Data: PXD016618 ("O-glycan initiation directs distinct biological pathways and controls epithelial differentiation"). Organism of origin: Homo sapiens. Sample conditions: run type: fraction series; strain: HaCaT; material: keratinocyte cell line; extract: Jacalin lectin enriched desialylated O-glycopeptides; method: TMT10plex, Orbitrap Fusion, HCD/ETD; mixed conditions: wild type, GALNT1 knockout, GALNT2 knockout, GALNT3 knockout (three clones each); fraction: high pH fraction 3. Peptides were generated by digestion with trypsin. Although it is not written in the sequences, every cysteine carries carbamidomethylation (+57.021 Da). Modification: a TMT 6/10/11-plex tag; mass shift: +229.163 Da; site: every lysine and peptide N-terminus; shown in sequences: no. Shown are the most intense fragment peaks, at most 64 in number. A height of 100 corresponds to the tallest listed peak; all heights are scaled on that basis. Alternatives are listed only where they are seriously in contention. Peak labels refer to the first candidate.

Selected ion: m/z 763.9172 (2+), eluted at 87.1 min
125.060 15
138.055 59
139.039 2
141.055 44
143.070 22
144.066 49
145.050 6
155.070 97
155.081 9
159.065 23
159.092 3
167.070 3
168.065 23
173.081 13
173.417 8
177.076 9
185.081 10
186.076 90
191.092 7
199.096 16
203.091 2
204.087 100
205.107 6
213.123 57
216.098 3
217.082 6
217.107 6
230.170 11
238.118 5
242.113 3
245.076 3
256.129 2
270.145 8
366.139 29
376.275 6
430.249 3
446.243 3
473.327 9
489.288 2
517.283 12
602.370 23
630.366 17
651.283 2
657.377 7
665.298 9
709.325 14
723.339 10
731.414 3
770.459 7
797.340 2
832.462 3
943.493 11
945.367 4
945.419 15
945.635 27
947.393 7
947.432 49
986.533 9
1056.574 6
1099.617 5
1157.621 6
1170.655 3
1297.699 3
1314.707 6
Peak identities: 213.123 = y2, 230.170 = whole tag, 270.145 = y3, 430.249 = b2, 657.377 = b5, 770.459 = b6, 986.533 = b8, 1099.617 = b9, 1170.655 = b10, 1314.707 = b12
Call: AELGGISELASGPP (good)
Molecular formula: C64[13C]4H112N15[15N]O23
Monoisotopic mass: 1525.8191 Da
Mass error: +0.5 ppm
Bond coverage: 8 of 13
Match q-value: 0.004
Measured neutral mass: 1525.820 Da